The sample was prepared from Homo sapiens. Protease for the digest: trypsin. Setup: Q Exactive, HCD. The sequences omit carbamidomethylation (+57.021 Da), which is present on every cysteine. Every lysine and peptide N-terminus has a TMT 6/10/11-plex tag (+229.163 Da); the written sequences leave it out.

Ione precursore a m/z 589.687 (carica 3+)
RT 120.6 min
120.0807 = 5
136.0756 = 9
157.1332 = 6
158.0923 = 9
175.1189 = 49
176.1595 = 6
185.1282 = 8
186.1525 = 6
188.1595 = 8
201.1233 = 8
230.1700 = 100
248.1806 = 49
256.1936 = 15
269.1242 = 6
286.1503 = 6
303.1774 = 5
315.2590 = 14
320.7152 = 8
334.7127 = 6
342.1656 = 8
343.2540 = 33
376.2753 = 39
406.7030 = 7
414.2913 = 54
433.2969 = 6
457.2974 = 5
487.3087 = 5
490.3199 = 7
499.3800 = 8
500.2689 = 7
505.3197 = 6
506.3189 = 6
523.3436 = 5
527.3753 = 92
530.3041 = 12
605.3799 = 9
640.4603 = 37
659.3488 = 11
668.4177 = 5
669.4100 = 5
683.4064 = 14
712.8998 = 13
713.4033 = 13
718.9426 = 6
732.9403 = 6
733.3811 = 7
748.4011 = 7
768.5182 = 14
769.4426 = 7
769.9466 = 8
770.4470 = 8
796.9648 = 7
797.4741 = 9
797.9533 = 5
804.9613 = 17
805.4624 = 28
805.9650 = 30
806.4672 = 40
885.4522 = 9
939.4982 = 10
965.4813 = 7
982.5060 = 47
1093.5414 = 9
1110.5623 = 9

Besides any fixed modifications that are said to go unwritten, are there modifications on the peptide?
Modifications to report: none.

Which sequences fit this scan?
{"LALIQPSREQVQR": 0.99}

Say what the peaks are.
{"intact tag": 230.1700, "b3": 527.3753, "b2": 414.2913, "y1": 175.1189, "y8-NH3": 982.5060, "b4": 640.4603, "b1": 343.2540, "b5": 768.5182, "b10 2+": 683.4064, "a1": 315.2590, "y12 2+ 13C": 713.4033, "y12 2+": 712.8998, "y4": 530.3041, "y5": 659.3488, "y1-NH3": 158.0923, "y7-NH3": 885.4522, "y9-NH3": 1110.5623, "a3": 499.3800, "int AL": 185.1282, "b12 2+": 796.9648, "y8 2+": 500.2689, "y2-NH3": 286.1503, "b11 2+": 732.9403, "int AL-CO": 157.1332, "y2": 303.1774}

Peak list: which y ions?
y1, y2, y4, y5, y8 and y12.

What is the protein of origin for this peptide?
Phosphoserine phosphatase (PSPH, P78330), residues 66 to 78.

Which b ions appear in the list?
b1, b2, b3, b4, b5, b10, b11 and b12.